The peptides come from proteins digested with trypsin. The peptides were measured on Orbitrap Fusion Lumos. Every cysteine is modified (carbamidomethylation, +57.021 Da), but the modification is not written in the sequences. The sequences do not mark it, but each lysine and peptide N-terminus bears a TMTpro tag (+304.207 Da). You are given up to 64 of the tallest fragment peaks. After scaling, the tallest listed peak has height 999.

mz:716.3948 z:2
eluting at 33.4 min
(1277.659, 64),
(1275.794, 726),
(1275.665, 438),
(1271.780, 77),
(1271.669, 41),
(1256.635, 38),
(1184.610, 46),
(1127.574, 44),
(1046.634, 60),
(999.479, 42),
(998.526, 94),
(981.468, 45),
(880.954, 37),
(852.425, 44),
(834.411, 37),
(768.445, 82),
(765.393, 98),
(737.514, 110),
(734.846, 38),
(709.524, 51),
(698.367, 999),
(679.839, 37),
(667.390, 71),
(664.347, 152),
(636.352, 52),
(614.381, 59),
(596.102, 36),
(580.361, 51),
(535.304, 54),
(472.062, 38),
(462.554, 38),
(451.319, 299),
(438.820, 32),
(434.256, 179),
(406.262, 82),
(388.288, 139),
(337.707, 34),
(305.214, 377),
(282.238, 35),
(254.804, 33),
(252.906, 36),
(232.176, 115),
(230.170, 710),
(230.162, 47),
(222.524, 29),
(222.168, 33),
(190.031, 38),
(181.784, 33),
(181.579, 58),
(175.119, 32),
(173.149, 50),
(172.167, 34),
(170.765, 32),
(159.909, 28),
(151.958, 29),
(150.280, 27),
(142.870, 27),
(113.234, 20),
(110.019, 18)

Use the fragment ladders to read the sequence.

The uncharged mass of the precursor at m/z 716.3948 (2+) is 1430.775 Da.

Take water plus a proton (19.018) as the start and read the y series from the C-terminus:
y1 451.319: +432.301 = K(+304.21)
y2 580.361: +129.042 = E
y3 667.390: +87.029 = S
y4 768.445: +101.055 = T
y6 998.526: +230.081 = a gap that could be E + T
Subtract the last y ion from the whole peptide (MH+): 433.26 = E with the terminal +304.21

Reading from the N-terminal end, the b series starts at a proton (1.007):
b1 434.256: +433.249 = E with the terminal +304.21
b2 535.304: +101.048 = T
b3 664.347: +129.043 = E
b4 765.393: +101.046 = T
b5 852.425: +87.032 = S
b6 981.468: +129.043 = E
The gap from the last b ion to the whole peptide (MH+, less water) is 432.30, which corresponds to K(+304.21)

The matched peptide reads ETETSEK and has a calculated mass of 1430.775 Da.

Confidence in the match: 99%
Fragment assignments: 305.214 intact tag | 406.262 a1 | 434.256 b1 | 451.319 y1 | 535.304 b2 | 580.361 y2 | 636.352 a3 | 664.347 b3 | 667.390 y3 | 765.393 b4 | 768.445 y4 | 834.411 b5-H2O | 852.425 b5 | 981.468 b6 | 998.526 y6